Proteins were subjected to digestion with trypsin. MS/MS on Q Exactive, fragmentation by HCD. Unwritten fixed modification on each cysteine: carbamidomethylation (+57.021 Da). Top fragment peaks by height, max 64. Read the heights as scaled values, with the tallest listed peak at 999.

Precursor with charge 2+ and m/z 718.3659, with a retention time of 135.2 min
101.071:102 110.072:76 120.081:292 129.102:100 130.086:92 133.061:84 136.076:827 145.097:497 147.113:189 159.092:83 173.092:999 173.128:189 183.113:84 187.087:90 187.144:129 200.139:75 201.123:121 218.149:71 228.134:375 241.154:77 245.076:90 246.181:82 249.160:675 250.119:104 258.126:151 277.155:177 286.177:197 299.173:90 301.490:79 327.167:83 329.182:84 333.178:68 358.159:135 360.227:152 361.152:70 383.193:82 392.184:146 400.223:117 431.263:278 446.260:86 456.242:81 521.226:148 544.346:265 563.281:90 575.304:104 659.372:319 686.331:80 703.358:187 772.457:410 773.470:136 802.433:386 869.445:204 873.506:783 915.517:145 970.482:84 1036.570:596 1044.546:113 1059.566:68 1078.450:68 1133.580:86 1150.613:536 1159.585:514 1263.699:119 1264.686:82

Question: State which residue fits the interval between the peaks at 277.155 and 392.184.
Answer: Peak-to-peak difference 115.029; matches aspartate (D), residue mass 115.027.

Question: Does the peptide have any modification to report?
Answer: No modification to report.

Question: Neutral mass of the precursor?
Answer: The value is 1434.717 Da, the product of (m/z − 1.00728) and 2.

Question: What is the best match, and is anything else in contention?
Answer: YLDEIVQEVEAK 99%

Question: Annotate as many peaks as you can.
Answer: y1 at 147.113 | y2 at 218.149 | y4 at 446.260 | y5 at 575.304 | y6 at 703.358 | y7 at 802.433 | y8 at 915.517 | y9 at 1044.546 | y10 at 1159.585 | b2 at 277.155 | b3 at 392.184 | b4 at 521.226 | y1-H2O at 129.102 | y1-NH3 at 130.086 | y2-H2O at 200.139 | y2-NH3 at 201.123 | y3-H2O at 329.182 | y6-NH3 at 686.331 | a2 at 249.160 | int(LDE) at 358.159 | int(VQEV) at 456.242 | imm Q at 101.071 | imm Y at 136.076
Probably mixed in: TALNYTLDIANVK (2+, m/z 718.40): b2 at 173.092 | y2 at 246.181 | b3 at 286.177 | y3 at 360.227 | y4 at 431.263 | y5 at 544.346 | b5 at 563.281 | y6 at 659.372 | y7 at 772.457 | y8 at 873.506 | y9 at 1036.570 | y10 at 1150.613 | y11 at 1263.699